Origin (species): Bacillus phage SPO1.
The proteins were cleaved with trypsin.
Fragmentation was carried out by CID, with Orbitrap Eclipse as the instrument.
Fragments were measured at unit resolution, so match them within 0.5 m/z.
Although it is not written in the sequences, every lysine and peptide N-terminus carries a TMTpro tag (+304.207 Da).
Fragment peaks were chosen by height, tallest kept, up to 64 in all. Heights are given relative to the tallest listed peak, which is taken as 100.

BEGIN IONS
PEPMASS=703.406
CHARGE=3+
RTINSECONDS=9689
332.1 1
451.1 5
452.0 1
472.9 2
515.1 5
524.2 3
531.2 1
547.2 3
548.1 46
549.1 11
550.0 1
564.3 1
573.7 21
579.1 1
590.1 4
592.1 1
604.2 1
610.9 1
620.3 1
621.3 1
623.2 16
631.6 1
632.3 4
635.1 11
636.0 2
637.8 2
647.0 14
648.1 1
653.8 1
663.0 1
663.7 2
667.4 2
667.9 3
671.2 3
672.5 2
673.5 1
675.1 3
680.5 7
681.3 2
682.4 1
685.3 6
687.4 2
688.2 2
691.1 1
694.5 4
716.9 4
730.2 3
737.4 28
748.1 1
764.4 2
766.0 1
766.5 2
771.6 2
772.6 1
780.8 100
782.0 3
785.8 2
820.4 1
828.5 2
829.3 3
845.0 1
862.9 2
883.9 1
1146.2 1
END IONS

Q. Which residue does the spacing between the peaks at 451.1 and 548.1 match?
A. The gap amounts to 97.0; the matching residue is proline (P) at residue mass 97.1.

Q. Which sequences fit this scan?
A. NGVEETLVVDLSPK [high]

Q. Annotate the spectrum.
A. 451.1 y1, 452.0 y1 iso1, 515.1 b7-H2O++, 524.2 b7++, 547.2 a3, 548.1 y2, 549.1 y2 iso1, 573.7 b8++, 623.2 b9++, 635.1 y3, 636.0 y3 iso1, 730.2 y4-H2O, 737.4 b11++, 780.8 b12++, 829.3 b13++

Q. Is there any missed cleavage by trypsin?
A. None.

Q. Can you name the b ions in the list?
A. b7, b8, b9, b11, b12 and b13.

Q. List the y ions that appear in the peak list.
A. y1, y2 and y3.